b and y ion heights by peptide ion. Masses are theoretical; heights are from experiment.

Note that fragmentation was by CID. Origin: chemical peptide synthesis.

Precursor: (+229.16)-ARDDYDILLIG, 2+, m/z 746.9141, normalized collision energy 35
483.230;12 b6++
539.772;5 b7++
572.335;3 b3+
596.314;41 b8++
652.856;100 b9++
687.362;3 b4+
709.398;29 b10++
965.453;2 b6+
1078.537;3 b7+
1191.621;6 b8+
1192.621;3 y10+
1304.705;5 b9+

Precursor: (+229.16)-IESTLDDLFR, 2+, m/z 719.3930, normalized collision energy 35
322.187;3 y2+
343.254;13 b1+
435.271;73 y3+
472.297;21 b2+
550.298;73 y4+
559.329;8 b3+
660.377;11 b4+
665.325;4 y5+
773.461;8 b5+
778.409;4 y6+
879.457;5 y7+
888.488;86 b6+
966.489;24 y8+
1003.515;100 b7+
1095.532;22 y9+
1116.599;19 b8+
1263.667;11 b9+

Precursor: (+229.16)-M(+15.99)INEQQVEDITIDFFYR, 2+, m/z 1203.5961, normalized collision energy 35
632.319;100 y4+
747.346;38 y5+
861.434;12 b5+
961.478;25 y7+
1074.562;75 y8+
1088.561;12 b7+
1189.589;12 y9+
1318.631;25 y10+
1332.630;38 b9+
1445.714;12 b10+
1546.762;12 b11+
1659.846;25 b12+
1673.817;12 y13+
1774.873;25 b13+

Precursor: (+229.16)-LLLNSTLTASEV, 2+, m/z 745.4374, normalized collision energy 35
247.129;8 y2+
334.161;15 y3+
343.254;12 b1+
405.198;8 y4+
456.338;12 b2+
506.246;42 y5+
619.330;8 y6+
683.465;15 b4+
720.377;8 y7+
770.497;8 b5+
807.409;4 y8+
871.545;12 b6+
921.452;8 y9+
984.629;100 b7+
1034.536;4 y10+
1085.677;27 b8+
1147.620;4 y11+
1156.714;58 b9+
1243.746;19 b10+

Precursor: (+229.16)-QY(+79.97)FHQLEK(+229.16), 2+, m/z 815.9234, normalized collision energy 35
358.229;24 b1+
373.734;2 y4++
376.276;81 y1+
442.264;2 y5++
443.197;6 b4++
505.318;52 y2+
507.226;2 b5++
515.798;3 y6++
563.768;3 b6++
601.258;21 b2+
618.402;74 y3+
628.289;3 b7++
637.313;13 y7++
746.461;53 y4+
748.327;46 b3+
883.520;66 y5+
885.386;52 b4+
1013.444;66 b5+
1030.588;37 y6+
1126.528;41 b6+
1255.571;100 b7+
1273.618;33 y7+

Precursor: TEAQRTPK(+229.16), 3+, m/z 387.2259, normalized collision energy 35
231.098;14 b2+
237.168;2 y2++
302.135;1 b3+
344.175;4 b6++
365.742;3 y4++
376.276;1 y1+
430.193;7 b4+
465.290;100 y6++
473.328;5 y2+
529.811;5 y7++

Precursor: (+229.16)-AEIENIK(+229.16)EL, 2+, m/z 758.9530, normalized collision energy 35
301.207;13 b1+
430.250;46 b2+
487.790;3 y6++
543.334;21 b3+
544.332;5 y7++
618.402;33 y3+
628.884;69 b7++
672.377;38 b4+
693.406;100 b8++
731.486;14 y4+
786.419;24 b5+
845.529;36 y5+
899.504;27 b6+
974.572;35 y6+
1087.656;38 y7+
1216.699;20 y8+

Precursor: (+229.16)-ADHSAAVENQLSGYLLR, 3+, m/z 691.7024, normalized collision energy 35
277.150;3 b3++
288.203;9 y2+
301.207;3 b1+
311.190;3 y5++
320.666;6 b4++
356.185;18 b5++
391.703;36 b6++
401.287;12 y3+
411.248;3 y7++
416.234;9 b2+
441.238;30 b7++
475.277;3 y8++
505.759;45 b8++
532.298;6 y9++
553.293;15 b3+
562.780;18 b9++
564.350;15 y4+
621.372;39 y5+
626.810;100 b10++
640.325;12 b4+
646.354;6 y11++
681.872;6 y12++
683.352;39 b11++
708.404;55 y6+
711.362;6 b5+
717.391;12 y13++
726.868;24 b12++
755.378;9 b13++
760.907;3 y14++
782.399;6 b6+
821.488;39 y7+
829.436;9 y15++
836.910;21 b14++
881.468;9 b7+
886.950;9 y16++
893.452;24 b15++
949.547;33 y8+
1010.510;3 b8+
1063.589;15 y9+
1192.632;9 y10+
1291.700;3 y11+

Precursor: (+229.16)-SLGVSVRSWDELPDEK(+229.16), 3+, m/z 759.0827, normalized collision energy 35
317.202;4 b1+
359.203;4 y4++
376.276;44 y1+
430.286;2 b2+
464.793;4 b7++
487.308;8 b3+
505.318;31 y2+
508.309;2 b8++
586.376;8 b4+
601.348;6 b9++
620.345;4 y3+
630.819;2 y8++
658.862;100 b10++
673.408;4 b5+
674.335;2 y9++
717.398;33 y4+
723.383;31 b11++
772.477;4 b6+
779.925;15 b12++
801.920;6 y11++
830.482;10 y5+
845.436;4 y12++
885.965;52 b14++
923.481;6 y14++
950.486;8 b15++
959.525;31 y6+
980.023;8 y15++
1015.610;2 b8+

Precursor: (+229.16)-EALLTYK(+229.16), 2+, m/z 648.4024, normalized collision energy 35
359.213;3 b1+
376.276;75 y1+
377.239;13 y4++
430.250;63 b2+
469.300;2 y6++
539.339;100 y2+
543.334;77 b3+
640.387;14 y3+
753.471;99 y4+
757.466;66 b5+
866.555;67 y5+
920.529;39 b6+
937.592;4 y6+

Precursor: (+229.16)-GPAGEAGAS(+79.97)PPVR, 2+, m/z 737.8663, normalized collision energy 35
287.192;2 b1+
455.282;2 b3+
468.293;100 y4+
512.303;2 b4+
546.248;2 y11++
635.291;3 y5+
641.346;9 b5+
706.328;12 y6+
712.383;6 b6+
763.350;2 y7+
769.404;2 b7+
834.387;4 y8+
840.441;4 b8+
1007.440;2 b9+
1020.451;1 y10+
1188.541;2 y12+
1300.614;2 b12+

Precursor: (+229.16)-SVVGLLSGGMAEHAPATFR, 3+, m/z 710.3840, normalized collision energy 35
317.202;2 b1+
322.187;3 y2+
416.271;5 b2+
423.235;3 y3+
464.735;3 y8++
494.272;3 y4+
500.254;36 y9++
515.339;10 b3+
565.774;7 y10++
572.361;15 b4+
591.325;100 y5+
594.285;7 y11++
622.796;11 y12++
662.362;60 y6+
666.312;17 y13++
685.445;52 b5+
722.854;3 y14++
734.395;64 b13++
769.914;65 b14++
779.396;1 y15++
798.529;28 b6+
799.421;62 y7+
807.906;3 y16++
818.440;1 b15++
853.958;4 b16++
857.441;4 y17++
885.561;10 b7+
904.482;3 b17++
906.975;3 y18++
928.464;24 y8+
942.582;4 b8+
978.017;5 b18++
999.604;46 b9+
1130.644;12 b10+
1187.563;3 y11+
1201.681;7 b11+
1244.584;5 y12+
1330.724;19 b12+
1331.616;17 y13+

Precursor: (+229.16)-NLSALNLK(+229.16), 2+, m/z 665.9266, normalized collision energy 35
344.213;25 b1+
358.747;4 y4++
376.276;22 y1+
394.266;6 y5++
437.782;5 y6++
457.297;18 b2+
489.360;23 y2+
494.324;25 y7++
544.329;24 b3+
603.403;8 y3+
615.366;51 b4+
716.487;8 y4+
728.450;3 b5+
787.524;8 y5+
842.493;10 b6+
874.556;22 y6+
955.577;11 b7+
987.640;100 y7+